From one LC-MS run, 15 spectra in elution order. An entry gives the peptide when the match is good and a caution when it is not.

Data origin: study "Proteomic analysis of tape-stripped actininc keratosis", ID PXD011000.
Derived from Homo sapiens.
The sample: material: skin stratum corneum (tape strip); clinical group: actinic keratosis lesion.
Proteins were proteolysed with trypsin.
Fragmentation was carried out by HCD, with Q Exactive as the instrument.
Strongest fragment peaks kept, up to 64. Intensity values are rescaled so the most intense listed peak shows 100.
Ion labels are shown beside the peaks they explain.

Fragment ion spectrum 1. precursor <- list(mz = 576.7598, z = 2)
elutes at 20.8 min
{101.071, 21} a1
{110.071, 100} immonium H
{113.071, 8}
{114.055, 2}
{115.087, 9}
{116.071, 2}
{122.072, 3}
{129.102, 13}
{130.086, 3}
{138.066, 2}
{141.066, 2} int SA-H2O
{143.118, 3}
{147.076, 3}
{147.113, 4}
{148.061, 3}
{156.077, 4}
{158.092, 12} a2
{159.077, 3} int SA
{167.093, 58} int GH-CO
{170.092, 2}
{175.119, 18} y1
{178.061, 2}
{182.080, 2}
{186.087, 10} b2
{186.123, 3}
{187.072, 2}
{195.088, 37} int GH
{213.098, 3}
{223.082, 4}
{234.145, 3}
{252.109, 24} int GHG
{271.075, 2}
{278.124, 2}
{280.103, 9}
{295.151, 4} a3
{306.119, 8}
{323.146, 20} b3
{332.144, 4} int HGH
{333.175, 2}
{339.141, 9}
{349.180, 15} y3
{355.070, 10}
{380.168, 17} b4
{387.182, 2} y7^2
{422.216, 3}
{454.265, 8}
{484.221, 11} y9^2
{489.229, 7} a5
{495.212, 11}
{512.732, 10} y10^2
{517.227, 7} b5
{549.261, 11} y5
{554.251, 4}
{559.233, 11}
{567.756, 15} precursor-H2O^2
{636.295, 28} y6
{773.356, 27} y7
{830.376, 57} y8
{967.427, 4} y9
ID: [Carbamidomethyl]-AGHGHSAESSR, probability 90%
PTMs: carbamidomethylation on the N-terminus; Formula: C44H69N19O18; Protein match: Filaggrin (FLG, P20930); Order taken from the database: A7-E8

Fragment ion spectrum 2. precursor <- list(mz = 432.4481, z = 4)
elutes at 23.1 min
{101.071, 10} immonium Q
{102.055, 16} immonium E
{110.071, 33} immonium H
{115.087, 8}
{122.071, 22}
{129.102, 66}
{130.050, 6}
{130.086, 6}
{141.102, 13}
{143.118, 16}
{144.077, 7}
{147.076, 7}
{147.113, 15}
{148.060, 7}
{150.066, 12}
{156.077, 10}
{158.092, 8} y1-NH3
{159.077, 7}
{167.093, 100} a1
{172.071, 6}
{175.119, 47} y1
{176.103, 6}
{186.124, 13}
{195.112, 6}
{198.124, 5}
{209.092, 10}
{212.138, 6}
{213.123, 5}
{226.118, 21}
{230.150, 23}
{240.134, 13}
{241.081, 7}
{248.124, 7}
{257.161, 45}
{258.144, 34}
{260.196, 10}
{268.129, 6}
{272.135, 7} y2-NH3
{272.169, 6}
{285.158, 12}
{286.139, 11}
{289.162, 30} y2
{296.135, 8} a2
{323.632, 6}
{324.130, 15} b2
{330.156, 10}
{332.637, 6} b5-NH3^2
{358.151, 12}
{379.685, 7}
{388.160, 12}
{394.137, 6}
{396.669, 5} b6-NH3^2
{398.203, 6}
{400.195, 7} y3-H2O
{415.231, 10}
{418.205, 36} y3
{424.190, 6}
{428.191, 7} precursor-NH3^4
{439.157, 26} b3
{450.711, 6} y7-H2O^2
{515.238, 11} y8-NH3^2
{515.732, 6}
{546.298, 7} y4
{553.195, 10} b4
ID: [Carbamidomethyl]-HEDNKQEENKENR, probability 40%; else H[Carbamidomethyl]EDNKQEENKENR, probability 25%; else HE[Carbamidomethyl]DNKQEENKENR, probability 5%

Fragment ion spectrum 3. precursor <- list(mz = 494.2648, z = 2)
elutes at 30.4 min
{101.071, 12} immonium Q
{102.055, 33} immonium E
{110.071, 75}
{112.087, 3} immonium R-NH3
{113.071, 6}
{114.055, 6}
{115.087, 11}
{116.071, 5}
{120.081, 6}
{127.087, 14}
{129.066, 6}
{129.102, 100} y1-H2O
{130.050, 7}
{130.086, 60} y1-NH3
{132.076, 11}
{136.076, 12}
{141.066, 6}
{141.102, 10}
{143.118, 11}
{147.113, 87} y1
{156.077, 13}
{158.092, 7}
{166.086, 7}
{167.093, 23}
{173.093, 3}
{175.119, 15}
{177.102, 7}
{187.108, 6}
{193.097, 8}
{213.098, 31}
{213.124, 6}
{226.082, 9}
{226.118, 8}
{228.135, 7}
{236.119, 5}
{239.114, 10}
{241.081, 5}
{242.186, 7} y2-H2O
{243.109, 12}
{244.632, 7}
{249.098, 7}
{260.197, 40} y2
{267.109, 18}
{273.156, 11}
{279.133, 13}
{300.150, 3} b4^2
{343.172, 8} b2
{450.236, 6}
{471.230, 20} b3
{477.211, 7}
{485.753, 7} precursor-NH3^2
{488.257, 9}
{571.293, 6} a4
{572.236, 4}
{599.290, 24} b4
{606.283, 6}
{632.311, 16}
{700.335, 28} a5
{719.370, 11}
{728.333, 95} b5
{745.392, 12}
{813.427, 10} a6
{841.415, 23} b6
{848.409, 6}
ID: [Carbamidomethyl]-REQQEIK, probability 45%; else RE[Carbamidomethyl]QQEIK, probability 15%

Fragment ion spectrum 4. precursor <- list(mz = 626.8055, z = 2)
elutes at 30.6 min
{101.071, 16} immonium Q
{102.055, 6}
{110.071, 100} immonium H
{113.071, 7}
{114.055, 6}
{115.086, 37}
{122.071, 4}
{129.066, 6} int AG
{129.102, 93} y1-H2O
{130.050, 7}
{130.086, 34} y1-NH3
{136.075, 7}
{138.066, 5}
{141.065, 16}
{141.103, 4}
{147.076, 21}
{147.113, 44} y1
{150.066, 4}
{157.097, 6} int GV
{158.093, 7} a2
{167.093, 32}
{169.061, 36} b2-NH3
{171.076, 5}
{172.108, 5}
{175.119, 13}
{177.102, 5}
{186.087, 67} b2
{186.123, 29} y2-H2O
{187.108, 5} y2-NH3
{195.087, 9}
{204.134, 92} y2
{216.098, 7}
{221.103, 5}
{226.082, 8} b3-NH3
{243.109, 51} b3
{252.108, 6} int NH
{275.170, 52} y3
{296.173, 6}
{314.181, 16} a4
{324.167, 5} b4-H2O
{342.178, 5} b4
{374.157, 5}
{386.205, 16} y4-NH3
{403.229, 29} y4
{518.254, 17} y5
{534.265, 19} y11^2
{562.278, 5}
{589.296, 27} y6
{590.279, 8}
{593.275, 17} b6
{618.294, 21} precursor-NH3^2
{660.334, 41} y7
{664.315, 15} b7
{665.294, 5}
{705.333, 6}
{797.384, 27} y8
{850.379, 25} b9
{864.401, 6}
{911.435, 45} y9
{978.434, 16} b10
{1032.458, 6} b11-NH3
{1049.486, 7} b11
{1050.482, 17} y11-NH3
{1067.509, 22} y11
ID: GQGVNHAADQAGK, probability 99%
PTMs: none; Formula: C50H81N19O19; Protein match: Suprabasin (SBSN, Q6UWP8); Location: 495-507; Order taken from the database: G1-Q2

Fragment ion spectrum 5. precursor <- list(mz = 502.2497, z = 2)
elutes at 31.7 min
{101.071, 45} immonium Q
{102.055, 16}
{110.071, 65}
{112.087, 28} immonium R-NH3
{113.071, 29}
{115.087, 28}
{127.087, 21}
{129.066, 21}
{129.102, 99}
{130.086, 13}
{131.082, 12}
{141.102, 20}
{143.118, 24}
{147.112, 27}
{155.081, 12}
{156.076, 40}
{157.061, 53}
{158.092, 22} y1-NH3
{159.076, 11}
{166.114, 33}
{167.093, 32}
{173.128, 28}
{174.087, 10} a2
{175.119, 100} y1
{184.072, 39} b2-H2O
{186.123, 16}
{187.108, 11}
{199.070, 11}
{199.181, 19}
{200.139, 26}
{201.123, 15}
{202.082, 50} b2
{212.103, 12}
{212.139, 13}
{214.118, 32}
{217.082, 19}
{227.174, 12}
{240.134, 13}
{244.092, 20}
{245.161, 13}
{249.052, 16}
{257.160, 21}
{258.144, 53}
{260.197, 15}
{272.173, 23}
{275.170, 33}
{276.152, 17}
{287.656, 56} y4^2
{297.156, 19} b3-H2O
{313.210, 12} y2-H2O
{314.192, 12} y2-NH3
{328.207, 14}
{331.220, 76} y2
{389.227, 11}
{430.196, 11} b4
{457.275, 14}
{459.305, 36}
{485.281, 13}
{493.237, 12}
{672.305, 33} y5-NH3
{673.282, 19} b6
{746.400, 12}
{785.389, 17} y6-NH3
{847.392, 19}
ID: [Carbamidomethyl]-GSLDQDRR, probability 55%

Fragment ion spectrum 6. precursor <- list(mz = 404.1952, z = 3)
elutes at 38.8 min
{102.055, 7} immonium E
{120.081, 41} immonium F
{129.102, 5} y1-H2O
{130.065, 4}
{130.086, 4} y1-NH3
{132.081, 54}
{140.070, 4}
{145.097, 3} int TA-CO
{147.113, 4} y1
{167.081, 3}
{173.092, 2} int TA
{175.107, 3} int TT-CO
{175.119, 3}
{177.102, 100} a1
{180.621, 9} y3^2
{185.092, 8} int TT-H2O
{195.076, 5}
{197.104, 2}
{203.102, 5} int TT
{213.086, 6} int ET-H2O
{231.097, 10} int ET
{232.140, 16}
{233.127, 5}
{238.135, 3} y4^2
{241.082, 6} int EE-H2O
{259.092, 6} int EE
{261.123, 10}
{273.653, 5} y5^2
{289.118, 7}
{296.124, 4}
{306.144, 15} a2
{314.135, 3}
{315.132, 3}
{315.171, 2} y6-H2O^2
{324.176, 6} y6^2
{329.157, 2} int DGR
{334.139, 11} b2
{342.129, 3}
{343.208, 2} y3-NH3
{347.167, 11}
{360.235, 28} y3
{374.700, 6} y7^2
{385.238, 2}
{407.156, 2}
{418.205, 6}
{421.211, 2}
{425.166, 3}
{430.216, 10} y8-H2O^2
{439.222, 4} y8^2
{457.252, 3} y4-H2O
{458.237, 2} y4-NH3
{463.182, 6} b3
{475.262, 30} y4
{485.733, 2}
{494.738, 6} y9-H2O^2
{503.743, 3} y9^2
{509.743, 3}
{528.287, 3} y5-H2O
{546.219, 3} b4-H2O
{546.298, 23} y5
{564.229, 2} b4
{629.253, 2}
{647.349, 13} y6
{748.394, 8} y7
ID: [Carbamidomethyl]-FEETTADGRK, probability 90%
PTMs: carbamidomethylation on the N-terminus; Formula: C50H79N15O20; Protein match: Fatty acid-binding protein 5 (FABP5, Q01469); Location: 73-82; Order taken from the database: G8-R9

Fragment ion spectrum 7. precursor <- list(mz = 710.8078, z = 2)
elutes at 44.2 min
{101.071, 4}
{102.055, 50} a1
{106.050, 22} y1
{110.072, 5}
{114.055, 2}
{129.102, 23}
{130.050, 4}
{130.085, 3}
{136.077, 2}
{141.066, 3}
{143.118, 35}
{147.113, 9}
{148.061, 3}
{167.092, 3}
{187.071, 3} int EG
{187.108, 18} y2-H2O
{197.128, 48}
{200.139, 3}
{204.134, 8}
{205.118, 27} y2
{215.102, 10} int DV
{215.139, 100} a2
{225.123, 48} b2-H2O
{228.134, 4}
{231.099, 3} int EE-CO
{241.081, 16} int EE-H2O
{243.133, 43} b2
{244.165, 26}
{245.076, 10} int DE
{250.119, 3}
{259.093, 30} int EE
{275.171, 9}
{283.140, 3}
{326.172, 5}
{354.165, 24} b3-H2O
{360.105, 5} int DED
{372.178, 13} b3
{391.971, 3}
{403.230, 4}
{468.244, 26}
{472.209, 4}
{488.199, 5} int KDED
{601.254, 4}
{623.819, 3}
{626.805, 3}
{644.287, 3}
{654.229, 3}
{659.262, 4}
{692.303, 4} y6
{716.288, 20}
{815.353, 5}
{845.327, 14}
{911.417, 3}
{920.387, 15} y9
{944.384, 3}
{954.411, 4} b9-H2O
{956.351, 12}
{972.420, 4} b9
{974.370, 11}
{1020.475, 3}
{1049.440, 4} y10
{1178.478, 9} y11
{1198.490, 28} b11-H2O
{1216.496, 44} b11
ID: ELEEGGNKDEDVS, probability 99%
PTMs: none; Formula: C56H89N15O28; Protein match: WAP four-disulfide core domain protein 12 (WFDC12, Q8WWY7); Location: 76-88; Order taken from the database: E1-L2, G5-N7, K8-D9, E10-D11

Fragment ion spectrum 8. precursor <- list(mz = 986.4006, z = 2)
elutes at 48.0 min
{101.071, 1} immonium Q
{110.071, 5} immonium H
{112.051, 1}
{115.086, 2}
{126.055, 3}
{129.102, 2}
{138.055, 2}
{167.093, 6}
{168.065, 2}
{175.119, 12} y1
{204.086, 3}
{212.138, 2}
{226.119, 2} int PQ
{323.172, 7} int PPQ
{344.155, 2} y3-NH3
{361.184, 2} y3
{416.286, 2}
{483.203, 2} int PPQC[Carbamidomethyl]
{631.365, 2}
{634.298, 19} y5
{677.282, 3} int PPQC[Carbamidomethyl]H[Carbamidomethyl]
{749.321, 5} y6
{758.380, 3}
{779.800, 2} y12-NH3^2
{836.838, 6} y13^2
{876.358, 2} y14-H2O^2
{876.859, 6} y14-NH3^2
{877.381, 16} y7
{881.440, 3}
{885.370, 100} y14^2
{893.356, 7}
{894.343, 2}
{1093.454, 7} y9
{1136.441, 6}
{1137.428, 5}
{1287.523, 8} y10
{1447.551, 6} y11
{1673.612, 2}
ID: SDPPQC[Carbamidomethyl]H[Carbamidomethyl]TDQDC[Carbamidomethyl]LGER, probability 75%

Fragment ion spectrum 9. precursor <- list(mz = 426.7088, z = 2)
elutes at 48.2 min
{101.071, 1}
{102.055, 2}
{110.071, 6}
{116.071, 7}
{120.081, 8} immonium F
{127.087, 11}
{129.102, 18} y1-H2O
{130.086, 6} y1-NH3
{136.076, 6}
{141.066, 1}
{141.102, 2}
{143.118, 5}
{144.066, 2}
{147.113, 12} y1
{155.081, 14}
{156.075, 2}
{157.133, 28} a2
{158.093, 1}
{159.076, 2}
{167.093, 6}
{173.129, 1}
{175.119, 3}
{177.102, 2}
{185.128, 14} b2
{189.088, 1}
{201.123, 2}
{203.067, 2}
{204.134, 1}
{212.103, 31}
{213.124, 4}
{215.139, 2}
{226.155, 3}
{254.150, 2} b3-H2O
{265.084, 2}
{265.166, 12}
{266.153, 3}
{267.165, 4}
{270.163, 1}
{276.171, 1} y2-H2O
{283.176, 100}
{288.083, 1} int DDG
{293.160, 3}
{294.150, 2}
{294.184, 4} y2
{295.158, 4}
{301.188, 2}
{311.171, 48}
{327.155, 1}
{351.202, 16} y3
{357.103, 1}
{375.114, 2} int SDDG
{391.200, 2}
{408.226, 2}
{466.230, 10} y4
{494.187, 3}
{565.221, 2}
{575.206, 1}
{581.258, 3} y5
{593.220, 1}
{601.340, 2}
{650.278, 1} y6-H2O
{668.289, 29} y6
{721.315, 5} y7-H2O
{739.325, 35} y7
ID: IASDDGFK, probability 99%
PTMs: none; Formula: C37H57N9O14; Protein match: Galectin-7 (LGALS7, P47929); Location: 92-99; Order taken from the database: none

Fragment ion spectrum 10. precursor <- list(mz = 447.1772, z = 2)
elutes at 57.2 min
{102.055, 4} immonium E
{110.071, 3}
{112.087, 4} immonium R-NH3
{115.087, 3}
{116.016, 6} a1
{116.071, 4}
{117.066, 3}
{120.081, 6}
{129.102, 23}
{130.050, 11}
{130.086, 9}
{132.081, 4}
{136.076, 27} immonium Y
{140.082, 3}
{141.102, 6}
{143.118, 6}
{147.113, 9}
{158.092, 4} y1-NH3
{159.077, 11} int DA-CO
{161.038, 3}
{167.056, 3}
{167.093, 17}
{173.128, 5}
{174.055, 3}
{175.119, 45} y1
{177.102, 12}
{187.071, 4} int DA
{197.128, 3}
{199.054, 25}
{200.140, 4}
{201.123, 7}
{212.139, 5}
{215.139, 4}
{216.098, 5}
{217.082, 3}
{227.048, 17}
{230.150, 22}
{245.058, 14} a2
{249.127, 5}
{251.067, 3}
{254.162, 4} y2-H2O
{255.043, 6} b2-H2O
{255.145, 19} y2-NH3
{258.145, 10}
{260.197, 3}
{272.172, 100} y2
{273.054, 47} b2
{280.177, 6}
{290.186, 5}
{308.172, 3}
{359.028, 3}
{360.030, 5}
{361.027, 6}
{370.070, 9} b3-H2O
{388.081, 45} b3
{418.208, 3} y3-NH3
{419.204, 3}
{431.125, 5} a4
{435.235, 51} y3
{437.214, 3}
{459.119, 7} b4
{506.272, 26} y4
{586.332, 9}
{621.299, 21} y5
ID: C[Pyro-carbamidomethyl]EDAYPR, probability 75%

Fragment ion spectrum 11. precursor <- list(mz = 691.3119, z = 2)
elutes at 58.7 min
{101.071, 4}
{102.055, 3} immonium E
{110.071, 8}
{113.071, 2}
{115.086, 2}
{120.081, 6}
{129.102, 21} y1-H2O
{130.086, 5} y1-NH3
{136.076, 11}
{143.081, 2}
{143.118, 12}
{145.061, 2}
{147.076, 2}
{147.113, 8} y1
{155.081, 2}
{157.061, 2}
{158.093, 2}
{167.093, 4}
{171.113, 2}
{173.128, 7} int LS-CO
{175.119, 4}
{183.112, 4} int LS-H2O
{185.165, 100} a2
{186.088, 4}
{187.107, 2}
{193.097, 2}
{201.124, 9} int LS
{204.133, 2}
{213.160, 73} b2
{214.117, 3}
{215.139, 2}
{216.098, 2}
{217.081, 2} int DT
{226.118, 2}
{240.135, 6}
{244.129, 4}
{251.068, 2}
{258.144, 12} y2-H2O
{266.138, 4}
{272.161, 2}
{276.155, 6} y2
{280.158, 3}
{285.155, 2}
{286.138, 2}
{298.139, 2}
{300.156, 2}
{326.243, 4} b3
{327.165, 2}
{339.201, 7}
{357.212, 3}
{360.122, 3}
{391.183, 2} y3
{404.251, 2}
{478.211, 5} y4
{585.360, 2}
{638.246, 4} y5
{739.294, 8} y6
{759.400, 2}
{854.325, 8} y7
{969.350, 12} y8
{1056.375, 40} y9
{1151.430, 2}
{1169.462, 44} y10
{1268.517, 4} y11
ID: IVLSDDTC[Carbamidomethyl]SDEK, probability 99%
PTMs: carbamidomethylation on C8; Formula: C55H92N14O25S; Protein match: Transitional endoplasmic reticulum ATPase (VCP, P55072); Location: 70-81; Order taken from the database: none

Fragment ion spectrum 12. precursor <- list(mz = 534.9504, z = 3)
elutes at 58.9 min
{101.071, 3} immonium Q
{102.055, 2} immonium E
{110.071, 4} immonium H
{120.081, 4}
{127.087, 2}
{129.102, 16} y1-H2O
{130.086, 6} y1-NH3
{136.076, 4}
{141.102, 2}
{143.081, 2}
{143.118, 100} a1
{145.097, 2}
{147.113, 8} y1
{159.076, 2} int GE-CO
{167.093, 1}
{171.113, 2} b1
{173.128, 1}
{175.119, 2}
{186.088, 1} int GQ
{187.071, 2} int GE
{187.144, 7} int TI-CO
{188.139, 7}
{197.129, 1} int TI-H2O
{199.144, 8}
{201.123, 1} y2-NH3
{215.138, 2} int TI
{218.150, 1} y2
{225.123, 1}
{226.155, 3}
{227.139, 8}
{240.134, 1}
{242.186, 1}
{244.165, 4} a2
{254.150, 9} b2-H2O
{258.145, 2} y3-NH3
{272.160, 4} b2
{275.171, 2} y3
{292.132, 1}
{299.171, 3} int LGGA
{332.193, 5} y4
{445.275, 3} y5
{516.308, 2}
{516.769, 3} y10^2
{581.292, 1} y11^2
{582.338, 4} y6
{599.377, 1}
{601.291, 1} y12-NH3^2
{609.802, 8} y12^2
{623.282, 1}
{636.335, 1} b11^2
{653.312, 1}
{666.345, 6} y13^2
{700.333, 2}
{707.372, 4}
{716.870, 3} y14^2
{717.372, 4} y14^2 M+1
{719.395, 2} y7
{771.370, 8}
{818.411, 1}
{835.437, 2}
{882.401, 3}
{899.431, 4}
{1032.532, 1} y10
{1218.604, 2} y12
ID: [Carbamidomethyl]-LTIGEGQQHHLGGAK, probability 90%
PTMs: carbamidomethylation on the N-terminus; Formula: C68H111N23O22; Protein match: Fibrinogen gamma chain (FGG, P02679); Location: 418-432; Order taken from the database: G6-Q8

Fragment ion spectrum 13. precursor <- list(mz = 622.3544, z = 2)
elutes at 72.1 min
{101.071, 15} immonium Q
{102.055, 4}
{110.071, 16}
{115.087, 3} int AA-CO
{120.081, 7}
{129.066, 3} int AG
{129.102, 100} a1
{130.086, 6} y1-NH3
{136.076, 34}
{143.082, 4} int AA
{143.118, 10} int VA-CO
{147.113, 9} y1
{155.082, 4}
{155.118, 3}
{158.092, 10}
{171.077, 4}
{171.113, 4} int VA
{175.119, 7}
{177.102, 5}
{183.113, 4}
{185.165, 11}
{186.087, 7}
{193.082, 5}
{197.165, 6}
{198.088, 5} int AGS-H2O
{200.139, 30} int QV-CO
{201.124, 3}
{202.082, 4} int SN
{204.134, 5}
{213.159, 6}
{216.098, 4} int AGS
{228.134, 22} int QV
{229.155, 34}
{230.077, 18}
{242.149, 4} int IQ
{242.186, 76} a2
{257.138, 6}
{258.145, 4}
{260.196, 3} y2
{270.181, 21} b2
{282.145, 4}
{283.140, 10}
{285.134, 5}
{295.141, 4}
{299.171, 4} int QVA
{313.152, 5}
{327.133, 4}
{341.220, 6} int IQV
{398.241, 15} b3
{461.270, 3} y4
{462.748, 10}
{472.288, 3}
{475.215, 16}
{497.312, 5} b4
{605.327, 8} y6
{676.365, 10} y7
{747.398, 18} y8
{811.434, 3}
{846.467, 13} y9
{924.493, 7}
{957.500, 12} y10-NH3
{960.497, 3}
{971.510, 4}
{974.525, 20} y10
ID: [Carbamidomethyl]-VIQVAAGSSNLK, probability 70%

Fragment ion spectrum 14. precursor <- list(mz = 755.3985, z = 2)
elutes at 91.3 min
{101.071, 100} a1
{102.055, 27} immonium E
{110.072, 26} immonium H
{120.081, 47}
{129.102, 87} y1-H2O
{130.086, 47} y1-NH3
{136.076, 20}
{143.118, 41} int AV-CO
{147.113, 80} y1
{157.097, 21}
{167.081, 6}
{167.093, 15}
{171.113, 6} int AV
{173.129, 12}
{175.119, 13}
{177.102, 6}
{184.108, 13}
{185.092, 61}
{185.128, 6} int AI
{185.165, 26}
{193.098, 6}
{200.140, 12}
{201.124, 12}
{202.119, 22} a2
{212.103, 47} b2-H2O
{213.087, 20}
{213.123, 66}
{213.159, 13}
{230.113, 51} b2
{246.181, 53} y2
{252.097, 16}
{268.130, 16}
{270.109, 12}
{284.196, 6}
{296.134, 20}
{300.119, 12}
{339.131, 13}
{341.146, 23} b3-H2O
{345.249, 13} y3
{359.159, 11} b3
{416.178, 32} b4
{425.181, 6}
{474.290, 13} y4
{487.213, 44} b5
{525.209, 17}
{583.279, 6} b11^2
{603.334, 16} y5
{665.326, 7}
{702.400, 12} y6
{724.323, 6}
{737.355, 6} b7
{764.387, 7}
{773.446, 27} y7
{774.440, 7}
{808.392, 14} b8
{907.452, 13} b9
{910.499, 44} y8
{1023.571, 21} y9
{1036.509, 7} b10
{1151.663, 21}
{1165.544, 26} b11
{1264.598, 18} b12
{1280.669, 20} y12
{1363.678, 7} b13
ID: [Carbamidomethyl]-ATEGAIHAVEEVVK, probability 65%

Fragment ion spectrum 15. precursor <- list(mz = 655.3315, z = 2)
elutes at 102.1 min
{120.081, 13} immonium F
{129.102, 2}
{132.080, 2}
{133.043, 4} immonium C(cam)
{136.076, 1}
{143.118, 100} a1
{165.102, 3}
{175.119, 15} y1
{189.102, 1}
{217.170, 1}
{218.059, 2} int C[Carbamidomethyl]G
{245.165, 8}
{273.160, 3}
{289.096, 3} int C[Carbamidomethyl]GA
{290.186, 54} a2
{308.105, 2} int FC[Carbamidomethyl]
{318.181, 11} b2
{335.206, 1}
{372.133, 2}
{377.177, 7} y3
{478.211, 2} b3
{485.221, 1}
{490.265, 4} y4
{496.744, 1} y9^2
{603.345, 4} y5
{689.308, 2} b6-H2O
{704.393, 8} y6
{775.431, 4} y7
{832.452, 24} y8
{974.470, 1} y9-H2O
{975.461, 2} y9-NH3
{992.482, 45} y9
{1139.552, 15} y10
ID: [Carbamidomethyl]-LFC[Carbamidomethyl]GATLISDR, probability 75%